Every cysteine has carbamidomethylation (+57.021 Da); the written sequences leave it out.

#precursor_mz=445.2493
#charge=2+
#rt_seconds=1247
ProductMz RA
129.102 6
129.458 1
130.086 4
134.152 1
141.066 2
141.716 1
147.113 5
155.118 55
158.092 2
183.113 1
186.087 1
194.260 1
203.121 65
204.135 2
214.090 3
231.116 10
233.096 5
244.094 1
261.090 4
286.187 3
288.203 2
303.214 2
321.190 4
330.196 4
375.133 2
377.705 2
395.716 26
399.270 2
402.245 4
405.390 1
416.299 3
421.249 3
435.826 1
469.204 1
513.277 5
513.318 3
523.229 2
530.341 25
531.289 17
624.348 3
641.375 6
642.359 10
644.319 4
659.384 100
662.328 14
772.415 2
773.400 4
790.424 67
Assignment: VMENIRK (firm, 99%)
Molecular formula: C37H68N12O11S
Calculated mass: 888.4851 Da
Mass error: -1.2 ppm
Intensity explained: 74%
Bonds covered: 6 of 6
Ion assignments: y1 at 147.113, y2 at 303.214, y3 at 416.299, y4 at 530.341, y5 at 659.384, y5++ at 330.196, y6 at 790.424, y6++ at 395.716, b2 at 231.116, y1-H2O at 129.102, y1-NH3 at 130.086, y2-NH3 at 286.187, y3-NH3 at 399.270, y4-NH3 at 513.318, y5-H2O at 641.375, y5-NH3 at 642.359, y5-H2O++ at 321.190, y6-H2O at 772.415, y6-NH3 at 773.400, a2 at 203.121, internal-ME-CO at 233.096, internal-EN at 244.094, internal-ME at 261.090, internal-MEN at 375.133, internal-ENIR at 513.277

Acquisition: Enzymatic digestion was performed using trypsin. The measurements used Orbitrap Exploris 480 as the mass spectrometer and HCD for fragmentation.